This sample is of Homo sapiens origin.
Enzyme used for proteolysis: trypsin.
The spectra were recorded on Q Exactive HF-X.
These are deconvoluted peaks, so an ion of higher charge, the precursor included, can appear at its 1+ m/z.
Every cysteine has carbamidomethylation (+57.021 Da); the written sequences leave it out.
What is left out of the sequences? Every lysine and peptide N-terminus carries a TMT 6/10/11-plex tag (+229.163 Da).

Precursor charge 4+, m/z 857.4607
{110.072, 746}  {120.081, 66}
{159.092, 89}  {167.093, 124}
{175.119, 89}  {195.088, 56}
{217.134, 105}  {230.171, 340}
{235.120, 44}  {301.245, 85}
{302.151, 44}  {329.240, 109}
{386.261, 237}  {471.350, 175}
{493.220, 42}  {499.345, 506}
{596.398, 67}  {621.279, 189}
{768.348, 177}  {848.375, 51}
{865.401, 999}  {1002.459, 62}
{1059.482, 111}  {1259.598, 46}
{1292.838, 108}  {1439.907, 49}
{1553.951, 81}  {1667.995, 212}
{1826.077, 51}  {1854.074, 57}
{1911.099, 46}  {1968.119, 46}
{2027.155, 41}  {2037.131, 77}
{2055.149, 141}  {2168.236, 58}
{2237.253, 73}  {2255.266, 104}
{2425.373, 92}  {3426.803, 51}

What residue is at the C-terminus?
R, arginine.

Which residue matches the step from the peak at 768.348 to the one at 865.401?
The match is proline (P): gap 97.053, residue mass 97.053.

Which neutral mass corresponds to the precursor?
3425.814 Da, found by subtracting 1.00728 from the m/z and multiplying the difference by 4.

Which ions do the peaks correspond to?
{"y1": 175.119, "y4": 493.220, "y6": 621.279, "y7": 768.348, "y8": 865.401, "y9": 1002.459, "y10": 1059.482, "y12": 1259.598, "b1": 329.240, "b2": 386.261, "b3": 499.345, "b4": 596.398, "b8": 1292.838, "b9": 1439.907, "b10": 1553.951, "b11": 1667.995, "b12": 1854.074, "b13": 1911.099, "b14": 1968.119, "b15": 2055.149, "b16": 2168.236, "b17": 2255.266, "b19": 2425.373, "y8-NH3": 848.375, "b15-H2O": 2037.131, "b17-H2O": 2237.253, "a1": 301.245, "a3": 471.350, "a12": 1826.077, "a15": 2027.155, "p": 3426.803, "int. GH-CO": 167.093, "int. GH": 195.088, "int. HP": 235.120, "int. PFG": 302.151, "imm. H": 110.072, "imm. F": 120.081, "imm. W": 159.092, "whole tag": 230.171}

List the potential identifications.
VGLPPLEKFNNWGGSLSLGHPFGATGCR
Match probability: 0.99